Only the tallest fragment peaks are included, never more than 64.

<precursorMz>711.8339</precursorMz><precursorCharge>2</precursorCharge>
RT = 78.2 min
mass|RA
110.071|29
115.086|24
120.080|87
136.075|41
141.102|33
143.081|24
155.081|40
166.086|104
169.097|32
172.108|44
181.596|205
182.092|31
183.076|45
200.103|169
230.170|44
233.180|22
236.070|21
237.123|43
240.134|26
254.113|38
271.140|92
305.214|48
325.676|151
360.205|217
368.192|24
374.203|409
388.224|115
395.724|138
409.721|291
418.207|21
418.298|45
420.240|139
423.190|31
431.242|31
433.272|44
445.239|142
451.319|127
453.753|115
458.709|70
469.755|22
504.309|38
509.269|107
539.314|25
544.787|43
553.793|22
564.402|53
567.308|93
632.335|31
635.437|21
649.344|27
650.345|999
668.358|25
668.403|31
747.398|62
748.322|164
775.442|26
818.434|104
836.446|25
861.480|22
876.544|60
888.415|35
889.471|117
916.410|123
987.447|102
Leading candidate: (+304.21)-DFT(+79.97)PAAQAAF - almost certain, 99%
Monoisotopic mass: 1421.6553 Da | Mass error: -1.4 ppm | Bond coverage: 7 of 9 | Neutral mass: 1421.653 Da | Residues whose order the peaks leave open: P4-A5, Q7-A8
Ions assigned:
- 120.080: imm F
- 166.086: y1+
- 237.123: y2+
- 240.134: int PAA
- 271.140: int AAQ
- 305.214: tag ion
- 368.192: int PAAQ
- 418.207: y4-H2O+
- 420.240: b1+
- 539.314: a2+
- 567.308: b2+
- 650.345: b3-H3PO4+
- 747.398: b4-H3PO4+
- 748.322: b3+
- 818.434: b5-H3PO4+
- 888.415: a5+
- 889.471: b6-H3PO4+
- 916.410: b5+
- 987.447: b6+

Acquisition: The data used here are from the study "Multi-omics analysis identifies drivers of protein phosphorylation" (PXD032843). The sample was taken from Mus musculus. The sample: strain: Collaborative Cross strains (mixed in multiplex); material: heart; treatment: fasted 6 hours; extract: Fe-NTA phosphopeptide enrichment; multiplexed samples: male and female mice of 58 Collaborative Cross strains plus pooled reference. The proteins had been digested by trypsin. Fragmentation | HCD.